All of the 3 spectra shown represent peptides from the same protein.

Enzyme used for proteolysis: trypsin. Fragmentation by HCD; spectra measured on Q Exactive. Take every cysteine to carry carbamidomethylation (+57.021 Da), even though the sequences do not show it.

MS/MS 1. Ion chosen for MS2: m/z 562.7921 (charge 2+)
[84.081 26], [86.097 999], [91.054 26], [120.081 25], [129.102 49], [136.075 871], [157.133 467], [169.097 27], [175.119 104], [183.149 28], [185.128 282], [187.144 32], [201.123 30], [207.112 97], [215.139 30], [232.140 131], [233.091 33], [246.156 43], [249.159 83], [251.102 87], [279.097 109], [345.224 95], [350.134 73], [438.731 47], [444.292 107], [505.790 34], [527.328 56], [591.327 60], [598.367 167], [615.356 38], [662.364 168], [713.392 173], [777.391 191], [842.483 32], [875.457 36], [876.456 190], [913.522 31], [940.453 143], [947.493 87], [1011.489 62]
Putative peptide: LAYDAM[Oxidation]VLGR, firm
Matched peaks: y1 +R (175.119); y2 +G (232.140); y3 +L (345.224); y4 +V (444.292); y5 +M[Oxidation] (591.327); y6 +A (662.364); y7 +D (777.391); y8 +Y (940.453); y9 +A (1011.489); b2 +LA (185.128); y5-CH4SO (527.328); y6-CH4SO (598.367); y7-CH4SO (713.392); y8-CH4SO (876.456); y9-CH4SO (947.493); a2 (157.133); internal-YD-CO (251.102); internal-YD (279.097); internal-AYD (350.134); immonium L/I (86.097); immonium Y (136.075)

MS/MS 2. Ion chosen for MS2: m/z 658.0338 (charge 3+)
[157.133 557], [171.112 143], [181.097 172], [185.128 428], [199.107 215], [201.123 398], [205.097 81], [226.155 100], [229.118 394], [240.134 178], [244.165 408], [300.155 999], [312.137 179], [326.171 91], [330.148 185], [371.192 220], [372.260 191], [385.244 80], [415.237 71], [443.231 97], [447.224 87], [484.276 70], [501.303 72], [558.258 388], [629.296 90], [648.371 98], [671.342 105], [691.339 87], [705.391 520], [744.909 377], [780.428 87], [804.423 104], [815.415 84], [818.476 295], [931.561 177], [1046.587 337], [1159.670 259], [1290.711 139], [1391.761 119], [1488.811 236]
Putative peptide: LADLAPTMLDILGFEKPK, firm
Matched peaks: y2 +PK (244.165); y3 +K (372.260); y4 +E (501.303); y5 +F (648.371); y6 +G (705.391); y7 +L (818.476); y8 +I (931.561); y9 +D (1046.587); y10 +L (1159.670); y11 +M (1290.711); y12 +T (1391.761); y13 +P (1488.811); y13 2+ (744.909); y14 2+ +A (780.428); b2 +LA (185.128); b3 +D (300.155); b5 +LA (484.276); y2-H2O (226.155); a2 (157.133); internal-LG (171.112); internal-PT-H2O (181.097); internal-PT (199.107); internal-DL-CO (201.123); internal-GF (205.097); internal-DL (229.118); internal-PTM-H2O (312.137); internal-PTM (330.148); internal-ADLA (371.192); internal-PTML (443.231); internal-LGFE (447.224); internal-PTMLD (558.258); internal-PTMLDI (671.342)

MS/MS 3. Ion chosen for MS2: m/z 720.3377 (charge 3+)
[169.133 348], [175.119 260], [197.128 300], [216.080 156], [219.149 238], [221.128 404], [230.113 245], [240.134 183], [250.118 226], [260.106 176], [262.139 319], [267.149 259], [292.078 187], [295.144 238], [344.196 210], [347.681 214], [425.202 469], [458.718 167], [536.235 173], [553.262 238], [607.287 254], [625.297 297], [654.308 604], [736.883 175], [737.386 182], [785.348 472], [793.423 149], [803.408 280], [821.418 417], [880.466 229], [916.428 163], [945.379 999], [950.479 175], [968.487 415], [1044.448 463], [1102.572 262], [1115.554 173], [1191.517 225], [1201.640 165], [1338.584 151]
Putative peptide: EKGYFPVFFVCMTQYDK, firm
Matched peaks: y2 +DK (262.139); y3 +Y (425.202); y4 +Q (553.262); y5 +T (654.308); y6 +M (785.348); y7 +C (945.379); y8 +V (1044.448); y9 +F (1191.517); y10 +F (1338.584); b5 (625.297); b7 +PV (821.418); b8 +F (968.487); b9 +F (1115.554); y4-NH3 (536.235); b2-H2O (240.134); b5-H2O (607.287); b7-H2O (803.408); b8-H2O (950.479); a7 (793.423); internal-PV-CO (169.133); internal-PV (197.128); internal-TQ (230.113); internal-VC (260.106); internal-FF-CO (267.149); internal-CM (292.078); internal-FF (295.144); internal-FPV (344.196)

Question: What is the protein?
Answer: 2,3-bisphosphoglycerate-independent phosphoglycerate mutase (gpmI, A3DBQ2, Acetivibrio thermocellus).

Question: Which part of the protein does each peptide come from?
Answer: LAYDAMVLGR (200-209), EKGYFPVFFVCMTQYDK (282-298), LADLAPTMLDILGFEKPK (484-501).

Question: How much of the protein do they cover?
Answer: The sequence coverage is 45 of 511 residues, equal to 9%.